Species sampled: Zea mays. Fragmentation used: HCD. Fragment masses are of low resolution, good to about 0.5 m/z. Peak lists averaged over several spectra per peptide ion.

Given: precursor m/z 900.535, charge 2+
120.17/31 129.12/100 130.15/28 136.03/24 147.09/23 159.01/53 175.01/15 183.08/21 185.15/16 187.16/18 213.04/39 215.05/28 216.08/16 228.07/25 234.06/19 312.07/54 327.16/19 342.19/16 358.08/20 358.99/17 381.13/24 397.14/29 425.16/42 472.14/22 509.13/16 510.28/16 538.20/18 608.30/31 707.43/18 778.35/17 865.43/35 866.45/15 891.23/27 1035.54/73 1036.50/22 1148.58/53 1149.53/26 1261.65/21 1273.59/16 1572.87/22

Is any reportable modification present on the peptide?
No, there is none to report.

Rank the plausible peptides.
1. VKPDVILGLSAVGGLFSK (prob. 99%)

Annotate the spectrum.
y1 147.09; y2 234.06; y3 381.13; y6 608.30; y7 707.43; y8 778.35; y9 865.43; y11 1035.54; y12 1148.58; y13 1261.65; y16 1572.87; b2 228.07; y1-H2O 129.12; imm F 120.17; y9 13C 866.45; y11 13C 1036.50; y12 13C 1149.53

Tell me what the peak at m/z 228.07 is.
At m/z 228.07: b2, corresponding to the first 2 residues (VK), charge 1+.

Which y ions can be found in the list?
y1, y2, y3, y6, y7, y8, y9, y11, y12, y13 and y16.